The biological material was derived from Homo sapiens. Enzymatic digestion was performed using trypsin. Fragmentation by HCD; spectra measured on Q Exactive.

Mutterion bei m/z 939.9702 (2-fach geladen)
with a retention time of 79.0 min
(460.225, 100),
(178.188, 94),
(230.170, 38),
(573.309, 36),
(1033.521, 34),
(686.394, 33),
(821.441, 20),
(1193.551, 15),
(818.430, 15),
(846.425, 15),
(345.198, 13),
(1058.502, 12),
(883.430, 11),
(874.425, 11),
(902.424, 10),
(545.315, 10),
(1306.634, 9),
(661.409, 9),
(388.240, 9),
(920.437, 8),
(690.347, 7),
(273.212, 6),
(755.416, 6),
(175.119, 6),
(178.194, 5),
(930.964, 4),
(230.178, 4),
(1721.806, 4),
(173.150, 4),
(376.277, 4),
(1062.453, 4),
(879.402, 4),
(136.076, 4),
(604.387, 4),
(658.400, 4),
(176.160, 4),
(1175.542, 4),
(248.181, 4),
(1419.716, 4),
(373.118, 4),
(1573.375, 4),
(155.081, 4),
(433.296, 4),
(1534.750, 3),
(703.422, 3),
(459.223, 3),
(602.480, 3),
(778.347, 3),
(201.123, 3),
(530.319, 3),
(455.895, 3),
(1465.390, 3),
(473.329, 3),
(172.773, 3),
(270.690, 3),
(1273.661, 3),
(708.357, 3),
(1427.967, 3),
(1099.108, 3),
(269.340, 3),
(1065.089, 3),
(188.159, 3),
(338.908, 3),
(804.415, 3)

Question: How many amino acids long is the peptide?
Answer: 12 residues.

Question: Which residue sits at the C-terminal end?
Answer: Leucine or isoleucine (L/I)

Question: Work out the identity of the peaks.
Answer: 460.225 b_2 | 230.170 intact tag | 573.309 b_3 | 1033.521 y_7 | 686.394 b_4 | 821.441 y_5 | 1193.551 y_8 | 818.430 a_5 | 846.425 b_5 | 345.198 b_1 | 1058.502 b_7 | 874.425 b_11++ | 902.424 internal PDC[Carbamidomethyl]GK[TMT6plex]D | 545.315 a_3 | 1306.634 y_9 | 661.409 y_4 | 690.347 internal DC[Carbamidomethyl]GK[TMT6plex] | 930.964 precursor-H2O++ | 604.387 y_3 | 658.400 a_4 | 1175.542 y_8-H2O | 1419.716 y_10 | 373.118 internal C[Carbamidomethyl]PD | 1534.750 y_11 | 804.415 y_5-NH3

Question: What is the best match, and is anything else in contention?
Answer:
1) [TMT6plex]-DDILC[Carbamidomethyl]PDC[Carbamidomethyl]GK[TMT6plex]DI (firm, 99%)

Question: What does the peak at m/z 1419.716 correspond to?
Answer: For m/z 1419.716, the assignment is y_10: the last 10 residues (ILCPDCGKDI), charge 1+.